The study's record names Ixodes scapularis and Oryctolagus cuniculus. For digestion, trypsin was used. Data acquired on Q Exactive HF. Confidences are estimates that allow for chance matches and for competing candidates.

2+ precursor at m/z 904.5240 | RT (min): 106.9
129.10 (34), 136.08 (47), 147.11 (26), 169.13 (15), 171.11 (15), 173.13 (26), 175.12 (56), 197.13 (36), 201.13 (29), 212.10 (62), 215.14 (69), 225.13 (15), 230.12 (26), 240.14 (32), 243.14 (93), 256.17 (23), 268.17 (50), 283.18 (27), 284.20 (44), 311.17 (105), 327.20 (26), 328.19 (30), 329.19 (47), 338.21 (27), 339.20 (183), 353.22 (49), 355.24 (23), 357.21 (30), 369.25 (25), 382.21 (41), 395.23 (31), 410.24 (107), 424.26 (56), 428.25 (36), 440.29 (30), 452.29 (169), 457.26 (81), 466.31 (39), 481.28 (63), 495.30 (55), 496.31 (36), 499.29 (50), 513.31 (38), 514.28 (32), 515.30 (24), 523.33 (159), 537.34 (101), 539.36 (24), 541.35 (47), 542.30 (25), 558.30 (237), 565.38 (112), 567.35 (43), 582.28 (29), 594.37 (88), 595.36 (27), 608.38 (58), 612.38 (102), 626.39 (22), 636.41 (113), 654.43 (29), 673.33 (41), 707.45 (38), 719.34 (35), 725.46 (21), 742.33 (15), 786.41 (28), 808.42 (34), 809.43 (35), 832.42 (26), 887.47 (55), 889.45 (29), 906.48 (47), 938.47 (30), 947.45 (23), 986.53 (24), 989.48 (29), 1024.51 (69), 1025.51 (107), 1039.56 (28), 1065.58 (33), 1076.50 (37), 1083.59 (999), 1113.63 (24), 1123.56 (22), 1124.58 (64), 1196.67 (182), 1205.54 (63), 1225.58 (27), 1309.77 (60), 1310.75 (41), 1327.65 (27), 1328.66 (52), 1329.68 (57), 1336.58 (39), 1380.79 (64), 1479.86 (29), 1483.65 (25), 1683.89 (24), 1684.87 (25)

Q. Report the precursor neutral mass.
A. That works out to 1807.033 Da: (m/z − 1.00728) × 2.

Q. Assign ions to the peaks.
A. 169.13 [PV-CO internal], 171.11 [VA internal], 173.13 [VT-CO internal], 175.12 [y_1], 197.13 [PV internal], 201.13 [VT internal], 212.10 [b_3-H2O], 215.14 [TL internal], 230.12 [b_3], 284.20 [VAL internal], 311.17 [b_4-H2O], 329.19 [b_4], 357.21 [ASVV internal], 410.24 [b_5-H2O], 428.25 [b_5], 457.26 [y_4], 481.28 [b_6-H2O], 499.29 [b_6], 542.30 [y_10++], 558.30 [y_5], 594.37 [b_7-H2O], 612.38 [b_7], 673.33 [y_6], 707.45 [b_8-H2O], 725.46 [b_8], 786.41 [y_7], 887.47 [y_8], 986.53 [y_9], 1065.58 [y_10-H2O], 1083.59 [y_10], 1196.67 [y_11], 1309.77 [y_12], 1380.79 [y_13], 1479.86 [y_14]

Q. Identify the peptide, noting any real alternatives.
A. AASVVALLPVTLDTPANR - very high

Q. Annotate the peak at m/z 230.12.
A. Peak m/z 230.12 -> b_3: the first 3 residues (AAS), charge 1+.

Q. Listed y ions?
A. y1, y4, y5, y6, y7, y8, y9, y10, y11, y12, y13 and y14.